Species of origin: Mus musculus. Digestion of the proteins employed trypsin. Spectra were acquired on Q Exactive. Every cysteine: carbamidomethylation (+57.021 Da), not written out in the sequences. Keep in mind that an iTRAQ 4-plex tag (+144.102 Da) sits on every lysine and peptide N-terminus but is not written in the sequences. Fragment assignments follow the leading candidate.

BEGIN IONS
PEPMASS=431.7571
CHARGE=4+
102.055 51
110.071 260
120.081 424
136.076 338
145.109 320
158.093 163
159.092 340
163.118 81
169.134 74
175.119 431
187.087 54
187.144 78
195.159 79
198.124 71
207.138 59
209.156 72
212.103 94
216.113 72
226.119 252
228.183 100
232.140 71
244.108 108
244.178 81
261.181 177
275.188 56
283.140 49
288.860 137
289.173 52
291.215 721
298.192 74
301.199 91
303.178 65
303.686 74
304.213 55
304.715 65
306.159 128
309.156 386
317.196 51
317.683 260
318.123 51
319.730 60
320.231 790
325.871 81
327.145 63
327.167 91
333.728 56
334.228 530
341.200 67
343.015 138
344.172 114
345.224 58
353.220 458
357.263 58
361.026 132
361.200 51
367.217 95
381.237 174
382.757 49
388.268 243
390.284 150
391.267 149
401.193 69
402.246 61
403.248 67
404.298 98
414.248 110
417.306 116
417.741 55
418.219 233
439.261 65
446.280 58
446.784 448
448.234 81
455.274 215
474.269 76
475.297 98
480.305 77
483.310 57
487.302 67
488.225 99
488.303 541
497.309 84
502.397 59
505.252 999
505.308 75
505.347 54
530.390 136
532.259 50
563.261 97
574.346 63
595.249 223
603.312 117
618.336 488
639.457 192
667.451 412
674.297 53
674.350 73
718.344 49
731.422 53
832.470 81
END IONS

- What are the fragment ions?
  * 175.119 = y1+ +R
* 361.200 = y2+ +W
* 418.219 = y3+ +G
* 505.252 = y4+ +S
* 618.336 = y5+ +I
* 731.422 = y6+ +I
* 832.470 = y7+ +T
* 417.306 = b1+ +K
* 209.156 = b1++
* 530.390 = b2+ +I
* 667.451 = b3+ +H
* 334.228 = b3++
* 382.757 = b4++ +P
* 446.784 = b5++ +Q
* 298.192 = b5+++
* 497.309 = b6++ +T
* 158.093 = y1-NH3+
* 344.172 = y2-NH3+
* 401.193 = y3-NH3+
* 488.225 = y4-NH3+
* 488.303 = b6-H2O++
* 502.397 = a2+
* 639.457 = a3+
* 309.156 = int. PQT-H2O
* 327.167 = int. PQT
* 110.071 = imm. H
* 159.092 = imm. W
* 145.109 = cleaved tag

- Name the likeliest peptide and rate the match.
  KIHPQTIISGWR
Confidence in the match: strong

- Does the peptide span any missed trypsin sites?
  1 in total, after K1.

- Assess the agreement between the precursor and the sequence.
  The m/z calculates to 431.7607, so the error is -8.3 ppm.